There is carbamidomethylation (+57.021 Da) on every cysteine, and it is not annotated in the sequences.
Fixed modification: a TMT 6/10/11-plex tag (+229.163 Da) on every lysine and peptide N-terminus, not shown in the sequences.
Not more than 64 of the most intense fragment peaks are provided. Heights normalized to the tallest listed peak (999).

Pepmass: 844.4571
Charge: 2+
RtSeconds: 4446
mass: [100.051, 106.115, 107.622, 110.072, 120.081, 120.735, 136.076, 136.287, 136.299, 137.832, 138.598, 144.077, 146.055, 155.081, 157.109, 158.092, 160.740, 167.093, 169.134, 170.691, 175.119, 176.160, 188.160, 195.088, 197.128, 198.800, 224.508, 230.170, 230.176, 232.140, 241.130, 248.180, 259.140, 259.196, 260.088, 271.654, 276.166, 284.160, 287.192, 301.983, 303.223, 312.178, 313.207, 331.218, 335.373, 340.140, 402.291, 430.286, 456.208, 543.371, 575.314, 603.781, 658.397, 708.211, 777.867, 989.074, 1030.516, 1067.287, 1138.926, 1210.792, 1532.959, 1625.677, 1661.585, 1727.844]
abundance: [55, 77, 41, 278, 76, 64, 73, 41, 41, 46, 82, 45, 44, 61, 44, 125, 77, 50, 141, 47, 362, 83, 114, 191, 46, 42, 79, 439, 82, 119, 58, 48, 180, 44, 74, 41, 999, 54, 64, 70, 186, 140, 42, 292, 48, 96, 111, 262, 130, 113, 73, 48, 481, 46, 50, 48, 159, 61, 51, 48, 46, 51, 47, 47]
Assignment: TVLDPVSGDLADTR
Estimated probability: 99%
Modified residues: only the fixed ones | Formula: C69[13C]4H123N18[15N]O26 | Bond coverage: 7 of 13 | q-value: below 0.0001 | Organism: Drosophila melanogaster | Precursor neutral mass: 1686.900 Da | Order not fixed by the main ion series: P5-D9, L10-D12
Assigned peaks:
276.17 → y2
658.40 → b4
230.17 → whole tag
175.12 → y1
331.22 → b1
430.29 → b2
303.22 → a1
259.14 → y2-NH3
1030.52 → y10
169.13 → PV-CO internal
456.21 → PVSGD internal
158.09 → y1-NH3
543.37 → b3
402.29 → a2
260.09 → SGD internal
575.31 → y5
284.16 → PVS internal
197.13 → PV internal
157.11 → y1-H2O

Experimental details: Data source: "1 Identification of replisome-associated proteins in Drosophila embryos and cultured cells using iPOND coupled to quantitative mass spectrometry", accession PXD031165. Sample organism: Drosophila melanogaster. iPOND (isolation of proteins on nascent DNA) coupled to TMT quantitative proteomics was used to identify replication fork-associated proteins in post-MZT Drosophila embryos and cultured S2 cells. EdU pulse-labelled samples were compared with thymidine chase controls across biological replicates multiplexed in one TMT experiment per system. The sample: material: whole embryos; time: 3-5 h after egg laying (post-MZT); extract: iPOND streptavidin pull-down of EdU-labelled nascent chromatin; multiplexed conditions: EdU pulse and thymidine chase replicates. Digestion protease: trypsin. The fragments were produced by HCD.